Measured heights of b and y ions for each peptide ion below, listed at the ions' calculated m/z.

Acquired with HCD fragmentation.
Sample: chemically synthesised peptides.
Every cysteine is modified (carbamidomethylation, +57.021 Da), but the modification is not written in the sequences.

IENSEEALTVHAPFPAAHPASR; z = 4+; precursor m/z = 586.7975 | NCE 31
243.13 -> I=1.00 b2
786.43 -> I=1.00 y15^2+
430.24 -> I=0.96 y4
403.72 -> I=0.83 y8^2+
629.83 -> I=0.60 y12^2+
1050.55 -> I=0.54 y10
806.43 -> I=0.52 y8
663.34 -> I=0.43 y19^3+
701.35 -> I=0.41 y20^3+
561.30 -> I=0.39 y11^2+
821.94 -> I=0.38 y16^2+
729.88 -> I=0.37 y14^2+
886.47 -> I=0.37 y17^2+
525.78 -> I=0.33 y10^2+
638.34 -> I=0.33 y6
744.37 -> I=0.32 y21^3+
591.31 -> I=0.31 y17^3+
709.37 -> I=0.29 y7
1051.52 -> I=0.28 y20^2+
548.30 -> I=0.28 y16^3+
567.30 -> I=0.26 y5
420.22 -> I=0.25 y12^3+
634.33 -> I=0.22 y18^3+
679.36 -> I=0.20 y13^2+
950.99 -> I=0.19 y18^2+
284.15 -> I=0.17 y5^2+
357.18 -> I=0.17 b3
696.34 -> I=0.16 b13^2+
175.12 -> I=0.15 y1
994.50 -> I=0.15 y19^2+
1121.59 -> I=0.11 y11
477.25 -> I=0.09 y9^2+
524.62 -> I=0.08 y15^3+
486.92 -> I=0.07 y14^3+
444.21 -> I=0.07 b4
333.19 -> I=0.06 y3

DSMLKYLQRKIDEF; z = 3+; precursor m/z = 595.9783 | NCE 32
166.09 -> I=1.00 y1
670.37 -> I=0.36 y10^2+
726.91 -> I=0.35 y11^2+
792.43 -> I=0.25 y12^2+
810.92 -> I=0.23 b13^2+
746.40 -> I=0.20 b12^2+
203.07 -> I=0.14 b2
606.32 -> I=0.14 y9^2+
688.89 -> I=0.09 b11^2+
632.35 -> I=0.08 b10^2+
334.11 -> I=0.07 b3

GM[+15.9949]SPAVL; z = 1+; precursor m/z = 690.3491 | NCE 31
399.26 -> I=1.00 y4
559.25 -> I=0.95 b6
486.29 -> I=0.34 y5
460.19 -> I=0.20 b5
292.10 -> I=0.12 b3
231.17 -> I=0.11 y2
205.06 -> I=0.07 b2
389.15 -> I=0.03 b4
302.21 -> I=0.01 y3

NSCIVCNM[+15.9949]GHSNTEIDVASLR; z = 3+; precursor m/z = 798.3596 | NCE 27
959.94 -> I=1.00 y17^2+
910.41 -> I=0.75 y16^2+
1016.48 -> I=0.47 y18^2+
362.11 -> I=0.41 b3
1096.50 -> I=0.25 y19^2+
830.39 -> I=0.24 y15^2+
545.34 -> I=0.20 y5
660.37 -> I=0.20 y6
202.08 -> I=0.14 b2
1204.62 -> I=0.14 y11
475.20 -> I=0.13 b4
446.27 -> I=0.13 y4
1117.58 -> I=0.09 y10
699.85 -> I=0.08 y13^2+
1003.54 -> I=0.08 y9
902.49 -> I=0.07 y8
1398.70 -> I=0.07 y13
175.12 -> I=0.07 y1
574.27 -> I=0.06 b5
375.24 -> I=0.06 y3
671.34 -> I=0.05 y12^2+
1341.68 -> I=0.03 y12
288.20 -> I=0.03 y2

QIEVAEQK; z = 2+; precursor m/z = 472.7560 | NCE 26
475.25 -> I=1.00 y4
703.36 -> I=0.70 y6
574.32 -> I=0.40 y5
404.21 -> I=0.21 y3
275.17 -> I=0.21 y2
147.11 -> I=0.20 y1
242.15 -> I=0.14 b2
798.40 -> I=0.04 b7
816.45 -> I=0.03 y7
287.66 -> I=0.03 y5^2+
352.18 -> I=0.02 y6^2+

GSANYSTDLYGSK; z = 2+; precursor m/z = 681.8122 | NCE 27
870.42 -> I=1.00 y8
1033.48 -> I=0.43 y9
783.39 -> I=0.30 y7
1147.53 -> I=0.20 y10
291.17 -> I=0.19 y3
682.34 -> I=0.17 y6
330.14 -> I=0.13 b4
493.20 -> I=0.13 b5
454.23 -> I=0.12 y4
567.31 -> I=0.07 y5
145.06 -> I=0.06 b2
574.27 -> I=0.04 y10^2+
234.14 -> I=0.03 y2
1218.56 -> I=0.03 y11
216.10 -> I=0.03 b3
147.11 -> I=0.03 y1
580.24 -> I=0.02 b6
609.79 -> I=0.02 y11^2+
517.25 -> I=0.02 y9^2+
653.30 -> I=0.01 y12^2+
1072.46 -> I=0.01 b10
909.39 -> I=0.01 b9

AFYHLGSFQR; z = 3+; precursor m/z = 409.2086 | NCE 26
707.38 -> I=1.00 y6
422.72 -> I=0.91 y7^2+
594.30 -> I=0.85 y5
504.26 -> I=0.56 y8^2+
577.79 -> I=0.31 y9^2+
844.44 -> I=0.13 y7
537.28 -> I=0.11 y4
219.11 -> I=0.09 b2
303.18 -> I=0.09 y2
450.25 -> I=0.08 y3
175.12 -> I=0.07 y1
519.24 -> I=0.03 b4
225.63 -> I=0.01 y3^2+
776.37 -> I=0.01 b7
354.20 -> I=0.01 y6^2+
632.32 -> I=0.01 b5

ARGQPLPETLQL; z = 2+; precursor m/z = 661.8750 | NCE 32
623.36 -> I=1.00 b6
1063.59 -> I=0.37 b10
950.51 -> I=0.33 b9
849.46 -> I=0.24 b8
413.23 -> I=0.20 b4
260.16 -> I=0.17 y2
475.76 -> I=0.14 b9^2+
700.39 -> I=0.13 y6
312.18 -> I=0.05 b6^2+
132.10 -> I=0.04 y1
1191.65 -> I=0.04 b11
510.28 -> I=0.03 b5
360.71 -> I=0.03 b7^2+
373.24 -> I=0.02 y3
425.23 -> I=0.02 b8^2+
532.30 -> I=0.02 b10^2+
720.42 -> I=0.02 b7
228.15 -> I=0.02 b2
910.52 -> I=0.01 y8
285.17 -> I=0.01 b3
474.29 -> I=0.01 y4
813.47 -> I=0.01 y7

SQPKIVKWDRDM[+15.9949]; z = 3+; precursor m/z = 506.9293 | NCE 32
652.34 -> I=1.00 y10^2+
738.29 -> I=0.40 y5
216.10 -> I=0.39 b2
866.38 -> I=0.23 y6
965.45 -> I=0.20 y7
552.21 -> I=0.17 y4
603.82 -> I=0.14 y9^2+
166.05 -> I=0.14 y1
1078.54 -> I=0.13 y8
539.77 -> I=0.08 y8^2+
437.18 -> I=0.06 y3
433.69 -> I=0.05 y6^2+
554.33 -> I=0.05 b5
483.23 -> I=0.03 y7^2+
369.65 -> I=0.02 y5^2+
1206.63 -> I=0.01 y9
281.08 -> I=0.01 y2

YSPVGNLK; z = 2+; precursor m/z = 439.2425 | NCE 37
431.26 -> I=1.00 y4
530.33 -> I=0.80 y5
627.38 -> I=0.54 y6
314.19 -> I=0.51 y6^2+
147.11 -> I=0.24 y1
260.20 -> I=0.22 y2
251.10 -> I=0.16 b2
374.24 -> I=0.12 y3
714.41 -> I=0.10 y7
216.13 -> I=0.01 y4^2+

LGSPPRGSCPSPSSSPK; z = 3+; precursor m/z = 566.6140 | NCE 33
792.88 -> I=1.00 y16^2+
720.85 -> I=0.92 y14^2+
602.31 -> I=0.69 y6
147.11 -> I=0.56 y1
672.32 -> I=0.54 y13^2+
764.36 -> I=0.49 y15^2+
171.11 -> I=0.34 b2
244.17 -> I=0.33 y2
786.40 -> I=0.27 y8
258.14 -> I=0.17 b3
912.44 -> I=0.15 b9
505.26 -> I=0.14 y5
393.70 -> I=0.13 y8^2+
301.66 -> I=0.12 y6^2+
689.35 -> I=0.11 y7
331.20 -> I=0.10 y3

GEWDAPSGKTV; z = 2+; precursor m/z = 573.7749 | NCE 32
588.34 -> I=1.00 y6
659.37 -> I=0.43 y7
960.48 -> I=0.25 y9
774.40 -> I=0.25 y8
373.15 -> I=0.20 b3
187.07 -> I=0.19 b2
219.13 -> I=0.10 y2
559.21 -> I=0.10 b5
491.28 -> I=0.08 y5
404.25 -> I=0.08 y4
118.09 -> I=0.07 y1
488.18 -> I=0.07 b4
347.23 -> I=0.07 y3
1029.46 -> I=0.03 b10
294.67 -> I=0.03 y6^2+
480.74 -> I=0.02 y9^2+